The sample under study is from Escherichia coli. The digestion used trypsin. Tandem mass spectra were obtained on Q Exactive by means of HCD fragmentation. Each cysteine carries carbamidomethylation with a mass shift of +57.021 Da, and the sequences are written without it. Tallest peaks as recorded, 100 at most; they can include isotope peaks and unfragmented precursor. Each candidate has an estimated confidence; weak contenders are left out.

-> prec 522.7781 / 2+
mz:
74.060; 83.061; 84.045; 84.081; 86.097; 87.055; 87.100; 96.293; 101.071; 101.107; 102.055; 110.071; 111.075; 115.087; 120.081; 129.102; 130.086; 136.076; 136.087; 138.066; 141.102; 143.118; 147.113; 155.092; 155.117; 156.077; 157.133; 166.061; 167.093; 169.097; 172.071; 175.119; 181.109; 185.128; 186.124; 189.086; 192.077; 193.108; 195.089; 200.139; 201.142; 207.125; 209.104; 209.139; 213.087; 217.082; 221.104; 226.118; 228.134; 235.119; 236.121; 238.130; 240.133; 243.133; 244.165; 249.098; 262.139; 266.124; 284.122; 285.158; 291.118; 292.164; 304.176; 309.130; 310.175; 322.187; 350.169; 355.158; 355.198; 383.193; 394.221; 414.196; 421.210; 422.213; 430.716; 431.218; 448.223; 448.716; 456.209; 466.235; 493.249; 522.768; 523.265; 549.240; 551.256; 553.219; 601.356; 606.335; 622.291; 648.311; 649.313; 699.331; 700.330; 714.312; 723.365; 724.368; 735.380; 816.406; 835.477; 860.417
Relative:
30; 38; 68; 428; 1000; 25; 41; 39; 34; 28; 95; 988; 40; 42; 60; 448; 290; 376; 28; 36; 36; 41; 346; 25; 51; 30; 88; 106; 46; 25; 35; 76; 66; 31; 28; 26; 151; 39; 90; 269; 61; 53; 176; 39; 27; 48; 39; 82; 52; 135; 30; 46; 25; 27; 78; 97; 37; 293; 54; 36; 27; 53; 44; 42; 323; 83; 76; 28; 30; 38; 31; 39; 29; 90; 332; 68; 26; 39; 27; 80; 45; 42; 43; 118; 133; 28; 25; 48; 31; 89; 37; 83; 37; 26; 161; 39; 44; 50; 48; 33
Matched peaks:
ion	m/z
immonium E-H2O	84.045
immonium K-NH3	84.081
immonium L/I	86.097
immonium N	87.055
immonium L/I 13C	87.100
immonium K	101.107
immonium E	102.055
immonium H	110.071
immonium H 13C	111.075
y1-H2O	129.102
y1-NH3	130.086
immonium Y	136.076
y1	147.113
a2	157.133
internal HG-CO	167.093
internal GN	172.071
internal AH-CO	181.109
b2	185.128
internal HG	195.089
internal NL-CO	200.139
internal NL-CO 13C	201.142
internal AH	209.104
internal NL	228.134
internal LE	243.133
internal AHG	266.124
internal GNL	285.158
y2-H2O	292.164
b3-H2O	304.176
internal HGN	309.130
y2	310.175
b3	322.187
internal GNLE	414.196
y3-H2O	421.210
internal HGNL	422.213
y7(2+)	430.716
y7(2+) 13C	431.218
y8(2+)	466.235
b5	493.249
b6	606.335
y6	723.365
y6 13C	724.368
b7	735.380
y7	860.417
Putative peptide: LAHGNLEYK, probability 0.99
Modifications: none; Molecular formula: C47H73N13O14; Theoretical neutral mass: 1043.5400 Da; Mass error: +1.6 ppm; Explained intensity: 71%; Cleavages seen: 7 of 8; Source protein: ATP synthase gamma chain (atpG, P0ABA8); Termini: one end was not made by the enzyme; Stretches of unproven order: G4-N5